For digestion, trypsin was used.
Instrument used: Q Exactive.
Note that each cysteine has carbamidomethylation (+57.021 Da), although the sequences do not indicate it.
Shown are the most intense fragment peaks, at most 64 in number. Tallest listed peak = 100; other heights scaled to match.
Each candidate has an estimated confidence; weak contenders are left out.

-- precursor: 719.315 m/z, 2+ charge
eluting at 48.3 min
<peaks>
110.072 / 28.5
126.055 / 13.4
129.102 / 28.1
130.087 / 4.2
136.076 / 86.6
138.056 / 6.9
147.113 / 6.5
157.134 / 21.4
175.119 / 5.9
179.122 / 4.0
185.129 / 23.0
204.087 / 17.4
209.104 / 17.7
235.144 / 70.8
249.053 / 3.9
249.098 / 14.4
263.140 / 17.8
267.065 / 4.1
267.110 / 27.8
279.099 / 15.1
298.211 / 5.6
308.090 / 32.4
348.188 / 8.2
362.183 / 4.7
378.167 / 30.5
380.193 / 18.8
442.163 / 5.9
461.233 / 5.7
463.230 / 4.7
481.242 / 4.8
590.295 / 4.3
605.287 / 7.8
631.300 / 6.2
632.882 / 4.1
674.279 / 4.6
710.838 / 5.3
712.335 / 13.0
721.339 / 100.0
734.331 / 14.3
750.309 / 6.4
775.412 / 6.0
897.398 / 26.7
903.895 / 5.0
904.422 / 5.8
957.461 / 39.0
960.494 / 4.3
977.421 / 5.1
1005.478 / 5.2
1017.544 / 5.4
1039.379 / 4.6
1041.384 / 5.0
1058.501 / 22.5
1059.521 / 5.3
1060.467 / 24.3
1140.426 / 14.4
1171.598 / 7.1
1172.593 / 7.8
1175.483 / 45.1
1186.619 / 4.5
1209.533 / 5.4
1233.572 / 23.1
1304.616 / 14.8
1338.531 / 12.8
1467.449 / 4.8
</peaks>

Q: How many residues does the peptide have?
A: The peptide is 11 residues long.

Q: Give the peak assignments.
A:
147.113 → y1
348.188 → y3
605.287 → y5
734.331 → y6
897.398 → y7
1060.467 → y8
1175.483 → y9
1338.531 → y10
263.140 → b2
378.167 → b3
129.102 → y1-18
130.087 → y1-17
235.144 → a2
442.163 → YDY internal
136.076 → Y immonium

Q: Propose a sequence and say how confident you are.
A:
* VYDYYEQENSK | high

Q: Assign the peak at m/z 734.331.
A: You are looking at y6 at m/z 734.331, which corresponds to the last 6 residues (EQENSK), charge 1+.